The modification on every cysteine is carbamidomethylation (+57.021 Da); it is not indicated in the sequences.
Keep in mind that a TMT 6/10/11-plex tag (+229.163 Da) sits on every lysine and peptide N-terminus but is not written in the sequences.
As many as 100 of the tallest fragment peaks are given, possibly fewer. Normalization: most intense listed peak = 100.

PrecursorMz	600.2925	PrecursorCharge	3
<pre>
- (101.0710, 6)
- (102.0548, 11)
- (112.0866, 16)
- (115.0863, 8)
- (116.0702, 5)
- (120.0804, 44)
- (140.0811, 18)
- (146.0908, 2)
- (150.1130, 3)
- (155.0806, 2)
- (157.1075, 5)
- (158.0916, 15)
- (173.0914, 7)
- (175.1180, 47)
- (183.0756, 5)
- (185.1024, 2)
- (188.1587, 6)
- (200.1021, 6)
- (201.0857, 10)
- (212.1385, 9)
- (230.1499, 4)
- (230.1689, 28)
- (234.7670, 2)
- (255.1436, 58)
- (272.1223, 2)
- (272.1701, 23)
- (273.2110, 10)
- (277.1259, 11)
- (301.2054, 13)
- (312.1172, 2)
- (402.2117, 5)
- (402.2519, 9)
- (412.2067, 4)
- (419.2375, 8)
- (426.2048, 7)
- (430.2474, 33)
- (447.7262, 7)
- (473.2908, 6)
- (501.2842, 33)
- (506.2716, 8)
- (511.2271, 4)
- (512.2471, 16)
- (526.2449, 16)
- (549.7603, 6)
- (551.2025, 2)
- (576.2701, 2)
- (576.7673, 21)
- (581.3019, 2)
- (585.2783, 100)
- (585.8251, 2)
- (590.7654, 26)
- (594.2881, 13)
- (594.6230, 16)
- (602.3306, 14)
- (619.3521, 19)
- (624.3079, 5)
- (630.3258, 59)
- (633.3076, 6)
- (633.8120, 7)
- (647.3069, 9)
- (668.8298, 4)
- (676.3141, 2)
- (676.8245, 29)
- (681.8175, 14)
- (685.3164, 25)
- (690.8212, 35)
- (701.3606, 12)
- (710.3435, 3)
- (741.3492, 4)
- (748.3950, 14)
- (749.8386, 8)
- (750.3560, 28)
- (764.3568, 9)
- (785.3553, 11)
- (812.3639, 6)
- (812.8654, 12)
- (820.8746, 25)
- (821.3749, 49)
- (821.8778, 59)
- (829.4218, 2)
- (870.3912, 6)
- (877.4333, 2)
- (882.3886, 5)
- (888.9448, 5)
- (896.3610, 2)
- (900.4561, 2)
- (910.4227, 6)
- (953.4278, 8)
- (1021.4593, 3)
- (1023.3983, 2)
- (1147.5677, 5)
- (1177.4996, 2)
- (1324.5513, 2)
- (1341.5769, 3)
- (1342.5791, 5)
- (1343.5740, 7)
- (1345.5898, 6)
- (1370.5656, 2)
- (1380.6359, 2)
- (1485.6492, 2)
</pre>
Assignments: 175.1180 -> y1+, 272.1701 -> y2+, 419.2375 -> y3+, 506.2716 -> y4+, 619.3521 -> y5+, 748.3950 -> y6+, 549.7603 -> y9++, 585.2783 -> y10++, 685.3164 -> y12++, 749.8386 -> y13++, 301.2054 -> b1+, 430.2474 -> b2+, 501.2842 -> b3+, 630.3258 -> b4+, 701.3606 -> b5+, 829.4218 -> b6+, 900.4561 -> b7+, 1380.6359 -> b11+, 157.1075 -> y1-H2O+, 158.0916 -> y1-NH3+, 255.1436 -> y2-NH3+, 402.2117 -> y3-NH3+, 602.3306 -> y5-NH3+, 882.3886 -> y7-NH3+, 953.4278 -> y8-NH3+, 576.2701 -> y10-H2O++, 576.7673 -> y10-NH3++, 676.3141 -> y12-H2O++, 273.2110 -> a1+, 402.2519 -> a2+, 473.2908 -> a3+, 594.2881 -> p-H2O+++, 594.6230 -> p-NH3+++, 173.0914 -> internal EA-CO, 183.0756 -> internal EA-H2O, 200.1021 -> internal AQ, 201.0857 -> internal EA, 272.1223 -> internal AEA, 101.0710 -> immonium Q, 102.0548 -> immonium E, 112.0866 -> immonium R-NH3, 120.0804 -> immonium F, 230.1689 -> whole tag
Likeliest peptide: AEAEAQAEELSFPR with a sodium ion in place of a proton (+21.982 Da); the site is not settled
Estimated confidence: highly likely

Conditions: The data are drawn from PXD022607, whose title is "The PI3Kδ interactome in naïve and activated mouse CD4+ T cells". Species sampled: Mus musculus. Sample details: material: CD4+ T cell blasts; extract: streptavidin affinity purification; mixed: p110δ-AviTag vs control pull-down, unstimulated vs TCR-stimulated. The digest was prepared with trypsin. Setup: Q Exactive Plus, HCD.